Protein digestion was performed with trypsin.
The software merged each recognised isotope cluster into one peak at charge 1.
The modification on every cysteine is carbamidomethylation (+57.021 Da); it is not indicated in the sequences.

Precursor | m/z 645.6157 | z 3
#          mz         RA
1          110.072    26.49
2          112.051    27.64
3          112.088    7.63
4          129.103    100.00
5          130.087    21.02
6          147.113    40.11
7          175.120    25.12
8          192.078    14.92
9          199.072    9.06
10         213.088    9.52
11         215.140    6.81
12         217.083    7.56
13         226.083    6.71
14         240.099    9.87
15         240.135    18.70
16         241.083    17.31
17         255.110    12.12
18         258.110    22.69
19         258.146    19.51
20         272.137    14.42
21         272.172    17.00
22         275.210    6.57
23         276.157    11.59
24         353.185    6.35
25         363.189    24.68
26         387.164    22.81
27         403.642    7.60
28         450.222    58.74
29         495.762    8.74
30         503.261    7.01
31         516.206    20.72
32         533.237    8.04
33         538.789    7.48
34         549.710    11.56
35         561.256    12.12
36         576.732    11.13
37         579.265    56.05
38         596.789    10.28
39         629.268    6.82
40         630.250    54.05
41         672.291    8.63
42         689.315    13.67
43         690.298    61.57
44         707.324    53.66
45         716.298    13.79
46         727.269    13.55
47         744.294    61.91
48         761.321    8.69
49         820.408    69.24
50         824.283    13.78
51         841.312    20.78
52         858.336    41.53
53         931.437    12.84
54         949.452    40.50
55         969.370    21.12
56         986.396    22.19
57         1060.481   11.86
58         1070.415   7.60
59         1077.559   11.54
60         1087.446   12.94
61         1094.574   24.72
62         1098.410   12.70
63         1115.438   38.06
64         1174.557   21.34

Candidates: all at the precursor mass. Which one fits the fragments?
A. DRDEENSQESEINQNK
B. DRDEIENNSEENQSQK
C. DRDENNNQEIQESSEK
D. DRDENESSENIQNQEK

C fits best.

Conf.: very strong
Ion assignments:
112.088	R-17 immonium
129.103	y1-18
130.087	y1-17
147.113	y1
199.072	internal ES-18
217.083	internal ES
240.099	internal QE-18
255.110	b2-17
258.110	internal QE
258.146	y2-18
272.137	b2
276.157	y2
363.189	y3
387.164	b3
450.222	y4
516.206	b4
549.710	b9-17^2+
561.256	y5-18
579.265	y5
630.250	b5
689.315	y6-18
690.298	y6-17
707.324	y6
716.298	a6
727.269	b6-17
744.294	b6
820.408	y7
841.312	b7-17
858.336	b7
931.437	y8-18
949.452	y8
969.370	b8-17
986.396	b8
1060.481	y9-17
1087.446	a9
1098.410	b9-17
1115.438	b9